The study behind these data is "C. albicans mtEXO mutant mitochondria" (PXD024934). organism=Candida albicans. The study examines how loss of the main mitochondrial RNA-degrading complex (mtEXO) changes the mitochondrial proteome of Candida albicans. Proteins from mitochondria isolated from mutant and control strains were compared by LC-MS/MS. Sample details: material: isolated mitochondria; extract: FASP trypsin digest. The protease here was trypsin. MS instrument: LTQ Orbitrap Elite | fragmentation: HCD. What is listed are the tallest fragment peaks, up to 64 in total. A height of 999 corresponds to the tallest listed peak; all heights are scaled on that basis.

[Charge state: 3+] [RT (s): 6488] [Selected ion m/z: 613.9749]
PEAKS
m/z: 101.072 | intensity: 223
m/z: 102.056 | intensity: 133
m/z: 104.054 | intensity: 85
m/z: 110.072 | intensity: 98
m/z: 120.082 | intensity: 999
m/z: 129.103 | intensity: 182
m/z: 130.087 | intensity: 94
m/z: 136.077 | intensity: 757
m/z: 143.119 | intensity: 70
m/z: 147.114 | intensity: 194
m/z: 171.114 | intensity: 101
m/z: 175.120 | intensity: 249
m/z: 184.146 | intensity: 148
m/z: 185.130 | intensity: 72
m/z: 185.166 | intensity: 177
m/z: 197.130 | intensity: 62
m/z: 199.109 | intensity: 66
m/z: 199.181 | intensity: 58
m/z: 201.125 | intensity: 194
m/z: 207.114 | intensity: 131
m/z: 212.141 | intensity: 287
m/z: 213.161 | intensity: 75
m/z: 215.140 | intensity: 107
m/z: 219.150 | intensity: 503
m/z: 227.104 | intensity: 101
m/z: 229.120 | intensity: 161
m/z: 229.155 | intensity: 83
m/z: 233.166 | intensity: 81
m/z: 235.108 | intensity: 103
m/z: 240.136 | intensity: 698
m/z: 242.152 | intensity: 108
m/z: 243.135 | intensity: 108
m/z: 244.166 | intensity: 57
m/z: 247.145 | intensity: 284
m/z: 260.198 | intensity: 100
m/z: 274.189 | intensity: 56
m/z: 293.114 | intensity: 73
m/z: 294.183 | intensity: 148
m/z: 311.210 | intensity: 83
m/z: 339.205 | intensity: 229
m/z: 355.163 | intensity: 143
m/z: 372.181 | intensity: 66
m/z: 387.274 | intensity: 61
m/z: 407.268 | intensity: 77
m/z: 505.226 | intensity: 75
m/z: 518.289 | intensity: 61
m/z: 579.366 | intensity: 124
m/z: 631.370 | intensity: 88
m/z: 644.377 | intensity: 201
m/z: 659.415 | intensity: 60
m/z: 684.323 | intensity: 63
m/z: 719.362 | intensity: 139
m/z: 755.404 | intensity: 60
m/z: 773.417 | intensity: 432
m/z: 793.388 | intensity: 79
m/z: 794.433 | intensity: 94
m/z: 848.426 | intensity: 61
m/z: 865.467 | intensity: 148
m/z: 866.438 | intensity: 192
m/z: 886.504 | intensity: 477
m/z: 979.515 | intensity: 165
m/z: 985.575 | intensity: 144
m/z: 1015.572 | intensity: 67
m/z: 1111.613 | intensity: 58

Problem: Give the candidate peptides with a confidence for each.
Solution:
1. VETPEQYQAYLEELK (confident)

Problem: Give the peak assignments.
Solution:
y1 147.114
y2 260.198
y4 518.289
y5 631.370
y6 794.433
y7 865.467
b2 229.120
b6 684.323
y1-18 129.103
y1-17 130.087
a2 201.125
Imm-Q 101.072
Imm-E 102.056
Imm-Y 136.077

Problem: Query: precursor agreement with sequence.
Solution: Calc. m/z 613.9719, error +4.9 ppm.

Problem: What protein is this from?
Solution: Cytochrome c oxidase subunit 6, mitochondrial (COX6, A0A1D8PH08), residues 116 to 130.

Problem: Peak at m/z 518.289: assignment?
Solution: The identity of the m/z 518.289 peak is y4: the last 4 residues (EELK), charge 1+.

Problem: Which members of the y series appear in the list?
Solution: y1, y2, y4, y5, y6 and y7.